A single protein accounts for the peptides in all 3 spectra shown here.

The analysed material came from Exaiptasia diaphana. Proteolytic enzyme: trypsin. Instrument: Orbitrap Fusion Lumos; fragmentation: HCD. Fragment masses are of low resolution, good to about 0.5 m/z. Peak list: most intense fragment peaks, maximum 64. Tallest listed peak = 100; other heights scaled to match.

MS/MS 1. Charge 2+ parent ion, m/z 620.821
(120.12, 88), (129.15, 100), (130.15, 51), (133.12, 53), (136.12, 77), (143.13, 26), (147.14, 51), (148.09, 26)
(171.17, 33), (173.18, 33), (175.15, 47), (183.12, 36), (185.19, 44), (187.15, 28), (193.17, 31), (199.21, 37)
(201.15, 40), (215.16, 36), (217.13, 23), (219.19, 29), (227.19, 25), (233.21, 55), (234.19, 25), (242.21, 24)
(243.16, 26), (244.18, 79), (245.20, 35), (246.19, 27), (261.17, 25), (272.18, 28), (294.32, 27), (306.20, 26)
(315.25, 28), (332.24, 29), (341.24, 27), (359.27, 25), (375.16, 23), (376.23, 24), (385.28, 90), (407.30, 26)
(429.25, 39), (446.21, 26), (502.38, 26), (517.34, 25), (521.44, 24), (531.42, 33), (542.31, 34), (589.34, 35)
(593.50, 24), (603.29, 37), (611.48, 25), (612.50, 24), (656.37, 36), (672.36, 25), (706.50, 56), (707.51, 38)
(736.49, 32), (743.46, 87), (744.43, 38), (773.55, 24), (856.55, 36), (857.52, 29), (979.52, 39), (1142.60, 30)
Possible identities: {"(-17.03)-QLC(+57.02)LSNINAPK": 0.99}
Explained peaks:
y1 147.14
y2 244.18
y3 315.25
y4 429.25
y5 542.31
y6 656.37
y7 743.46
y8 856.55
b3 385.28
y1-H2O 129.15
y2-NH3 227.19
b9-H2O 979.52
y7 iso1 744.43

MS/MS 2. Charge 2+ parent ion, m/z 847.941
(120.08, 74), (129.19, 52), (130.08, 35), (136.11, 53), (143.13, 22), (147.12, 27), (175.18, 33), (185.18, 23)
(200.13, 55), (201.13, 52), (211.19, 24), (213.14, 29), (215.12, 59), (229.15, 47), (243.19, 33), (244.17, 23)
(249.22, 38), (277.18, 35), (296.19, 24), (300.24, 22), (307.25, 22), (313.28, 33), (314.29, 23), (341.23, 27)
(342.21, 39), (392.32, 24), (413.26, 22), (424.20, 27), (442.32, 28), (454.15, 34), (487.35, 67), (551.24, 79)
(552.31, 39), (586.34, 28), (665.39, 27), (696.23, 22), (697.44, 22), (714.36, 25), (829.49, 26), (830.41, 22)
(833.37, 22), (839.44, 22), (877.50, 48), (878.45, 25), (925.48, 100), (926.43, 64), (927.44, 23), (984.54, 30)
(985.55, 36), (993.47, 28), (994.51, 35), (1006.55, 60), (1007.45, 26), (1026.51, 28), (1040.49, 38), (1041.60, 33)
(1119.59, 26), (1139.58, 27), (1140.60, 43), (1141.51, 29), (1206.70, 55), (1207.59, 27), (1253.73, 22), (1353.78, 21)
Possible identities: {"EVLFSIEYQVPGTGR": 0.99}
Explained peaks:
y1 175.18
y5 487.35
y6 586.34
y7 714.36
y8 877.50
y9 1006.55
y10 1119.59
y11 1206.70
y12 1353.78
b2 229.15
b3 342.21
b2-H2O 211.19
imm. F 120.08
imm. Y 136.11
y8 iso1 878.45
y9 iso1 1007.45
y11 iso1 1207.59

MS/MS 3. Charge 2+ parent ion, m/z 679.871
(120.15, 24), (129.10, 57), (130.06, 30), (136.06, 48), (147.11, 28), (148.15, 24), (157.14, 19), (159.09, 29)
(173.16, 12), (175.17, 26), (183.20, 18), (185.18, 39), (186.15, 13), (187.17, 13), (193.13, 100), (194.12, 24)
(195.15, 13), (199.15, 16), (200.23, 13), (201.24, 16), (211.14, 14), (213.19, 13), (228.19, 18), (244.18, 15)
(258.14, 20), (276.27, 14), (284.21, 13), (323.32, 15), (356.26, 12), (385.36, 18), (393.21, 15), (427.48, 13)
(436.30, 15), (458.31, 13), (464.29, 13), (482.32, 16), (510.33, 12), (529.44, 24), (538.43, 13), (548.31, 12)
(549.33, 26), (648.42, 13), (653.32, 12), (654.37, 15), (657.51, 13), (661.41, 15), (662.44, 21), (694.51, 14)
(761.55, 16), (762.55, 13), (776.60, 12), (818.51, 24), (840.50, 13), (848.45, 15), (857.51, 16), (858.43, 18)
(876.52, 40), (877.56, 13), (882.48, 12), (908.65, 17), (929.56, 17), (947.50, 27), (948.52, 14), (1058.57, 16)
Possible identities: {"ALVQEGLVLC(+57.02)EK": 0.99}
Explained peaks:
y1 147.11
y2 276.27
y3 436.30
y4 549.33
y5 648.42
y6 761.55
y7 818.51
y8 947.50
y9++ 538.43
b2 185.18
b3 284.21
y1-H2O 129.10
y2-H2O 258.14
y8-H2O 929.56
y9-NH3 1058.57
b7-NH3 694.51
a2 157.14
y8 iso1 948.52

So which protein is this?
Staphylococcal nuclease domain-containing protein 1 (A0A913YM38).

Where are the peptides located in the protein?
QLCLSNINAPK (37-47), EVLFSIEYQVPGTGR (83-97), ALVQEGLVLCEK (841-852).

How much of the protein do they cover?
38 of 898 residues (4%).